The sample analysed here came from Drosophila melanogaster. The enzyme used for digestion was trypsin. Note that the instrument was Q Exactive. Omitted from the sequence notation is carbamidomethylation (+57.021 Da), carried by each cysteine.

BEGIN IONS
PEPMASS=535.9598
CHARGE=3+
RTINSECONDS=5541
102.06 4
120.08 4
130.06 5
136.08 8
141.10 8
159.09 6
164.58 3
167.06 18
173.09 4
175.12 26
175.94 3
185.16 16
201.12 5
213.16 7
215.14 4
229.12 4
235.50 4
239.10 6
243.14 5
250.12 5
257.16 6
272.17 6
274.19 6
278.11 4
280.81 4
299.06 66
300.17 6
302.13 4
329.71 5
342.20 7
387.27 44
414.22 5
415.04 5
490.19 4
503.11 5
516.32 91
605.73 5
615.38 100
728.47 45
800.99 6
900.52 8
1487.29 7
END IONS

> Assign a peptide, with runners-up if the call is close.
{"IWNYETALVELVR": "99%"}

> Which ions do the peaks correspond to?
{"102.06": "immonium E", "136.08": "immonium Y", "159.09": "immonium W", "173.09": "int. TA", "175.12": "y1", "185.16": "int. LV-CO", "201.12": "int. VE-CO", "213.16": "int. LV", "215.14": "int. EL-CO", "229.12": "int. VE", "243.14": "int. EL", "257.16": "y2-NH3", "272.17": "a2", "274.19": "y2", "300.17": "b2", "302.13": "int. ETA", "342.20": "int. LVE", "387.27": "y3", "414.22": "b3", "516.32": "y4", "615.38": "y5", "728.47": "y6"}

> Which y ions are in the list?
y1, y2, y3, y4, y5 and y6.